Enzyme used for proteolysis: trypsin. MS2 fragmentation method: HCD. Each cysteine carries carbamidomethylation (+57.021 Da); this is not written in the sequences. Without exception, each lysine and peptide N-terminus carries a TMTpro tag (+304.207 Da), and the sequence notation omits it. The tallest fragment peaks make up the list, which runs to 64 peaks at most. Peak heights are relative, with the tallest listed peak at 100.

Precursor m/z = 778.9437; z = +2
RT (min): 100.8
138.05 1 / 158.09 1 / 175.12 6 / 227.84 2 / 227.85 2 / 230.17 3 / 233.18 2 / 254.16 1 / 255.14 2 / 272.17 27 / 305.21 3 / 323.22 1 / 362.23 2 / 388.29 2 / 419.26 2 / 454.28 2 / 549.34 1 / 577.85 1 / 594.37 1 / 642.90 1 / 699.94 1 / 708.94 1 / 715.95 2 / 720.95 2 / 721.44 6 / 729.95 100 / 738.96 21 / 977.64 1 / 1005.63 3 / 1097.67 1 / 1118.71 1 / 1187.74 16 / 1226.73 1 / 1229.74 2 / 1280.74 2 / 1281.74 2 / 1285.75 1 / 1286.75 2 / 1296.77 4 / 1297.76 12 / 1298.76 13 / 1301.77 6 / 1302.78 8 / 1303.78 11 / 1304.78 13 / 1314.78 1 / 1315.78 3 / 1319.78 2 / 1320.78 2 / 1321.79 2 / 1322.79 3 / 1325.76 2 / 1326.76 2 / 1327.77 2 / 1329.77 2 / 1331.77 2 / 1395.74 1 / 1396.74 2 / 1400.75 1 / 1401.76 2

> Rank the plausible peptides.
GGPGKLS[Phospho]PR
Posterior probability: 99%
Other contenders: n/a

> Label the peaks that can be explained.
mz,ion
158.09,y1-NH3
175.12,y1
254.16,y2-H2O
255.14,y2-NH3
272.17,y2
305.21,intact tag
362.23,b1
419.26,b2
454.28,y4-H3PO4
549.34,y8-H3PO4 2+
594.37,b7-H3PO4 2+
642.90,b8-H3PO4 2+
729.95,parent-H3PO4 2+
977.64,a5
1005.63,b5
1097.67,y8-H3PO4
1118.71,b6
1187.74,b7-H3PO4

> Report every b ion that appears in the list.
b1, b2, b5 and b6.

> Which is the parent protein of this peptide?
TP53-binding protein 1 (TP53BP1, Q12888), residues 1356 to 1364.

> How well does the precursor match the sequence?
theoretical_mz=778.9439; error=-0.3 ppm.